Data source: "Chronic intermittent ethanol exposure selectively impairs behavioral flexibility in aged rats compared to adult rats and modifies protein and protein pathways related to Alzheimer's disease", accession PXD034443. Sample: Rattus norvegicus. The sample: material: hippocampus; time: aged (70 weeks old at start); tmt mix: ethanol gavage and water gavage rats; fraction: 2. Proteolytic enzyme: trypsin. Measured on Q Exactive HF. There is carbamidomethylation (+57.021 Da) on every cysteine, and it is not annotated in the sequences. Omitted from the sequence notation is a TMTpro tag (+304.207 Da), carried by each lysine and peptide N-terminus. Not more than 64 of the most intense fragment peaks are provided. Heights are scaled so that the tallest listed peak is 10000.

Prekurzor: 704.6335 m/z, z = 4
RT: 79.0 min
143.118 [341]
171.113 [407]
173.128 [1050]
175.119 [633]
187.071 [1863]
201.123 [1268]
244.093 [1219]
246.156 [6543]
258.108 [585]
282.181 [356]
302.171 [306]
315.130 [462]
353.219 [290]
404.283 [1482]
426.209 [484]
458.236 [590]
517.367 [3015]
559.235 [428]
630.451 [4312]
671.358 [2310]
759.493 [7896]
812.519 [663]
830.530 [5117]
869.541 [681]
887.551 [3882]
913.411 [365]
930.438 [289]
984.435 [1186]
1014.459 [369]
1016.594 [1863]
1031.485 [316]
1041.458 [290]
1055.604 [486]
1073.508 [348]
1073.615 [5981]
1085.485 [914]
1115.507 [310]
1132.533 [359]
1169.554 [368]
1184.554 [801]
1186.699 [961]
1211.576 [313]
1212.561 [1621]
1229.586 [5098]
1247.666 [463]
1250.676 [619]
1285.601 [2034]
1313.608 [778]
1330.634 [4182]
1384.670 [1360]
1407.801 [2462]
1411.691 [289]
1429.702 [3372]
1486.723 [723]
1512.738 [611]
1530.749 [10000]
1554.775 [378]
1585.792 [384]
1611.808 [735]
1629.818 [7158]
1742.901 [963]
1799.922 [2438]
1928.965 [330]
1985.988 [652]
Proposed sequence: VLLEAGEGLVTVTPTTGSDGRPDAR
Posterior probability: 99%
Close rivals: n/a
Formula: C114[13C]7H204N32[15N]2O42; Error: +0.0 ppm; Matched intensity: 88%; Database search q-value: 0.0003; Stretches of unproven order: G17-D19, G20-R21, P22-D23
What each peak is: 143.118 is internal-GL-CO, 171.113 is internal-GL, 173.128 is internal-VT-CO, 175.119 is y1, 187.071 is internal-GE, 201.123 is internal-VT, 244.093 is internal-GEG, 246.156 is y2, 258.108 is internal-EAG, 302.171 is internal-TVT, 315.130 is internal-AGEG, 404.283 is b1, 426.209 is internal-DGRP, 458.236 is y4, 517.367 is b2, 559.235 is internal-PTTGSD, 630.451 is b3, 671.358 is y6, 759.493 is b4, 812.519 is b5-H2O, 830.530 is b5, 869.541 is b6-H2O, 887.551 is b6, 913.411 is y9-NH3, 930.438 is y9, 1014.459 is y10-NH3, 1016.594 is b7, 1031.485 is y10, 1055.604 is b8-H2O, 1073.615 is b8, 1115.507 is y11-NH3, 1132.533 is y11, 1186.699 is b9, 1211.576 is y12-H2O, 1212.561 is y12-NH3, 1229.586 is y12, 1313.608 is y13-NH3, 1330.634 is y13, 1411.691 is y14-H2O, 1429.702 is y14, 1512.738 is y15-H2O, 1530.749 is y15, 1611.808 is y16-H2O, 1629.818 is y16, 1742.901 is y17, 1799.922 is y18, 1928.965 is y19, 1985.988 is y20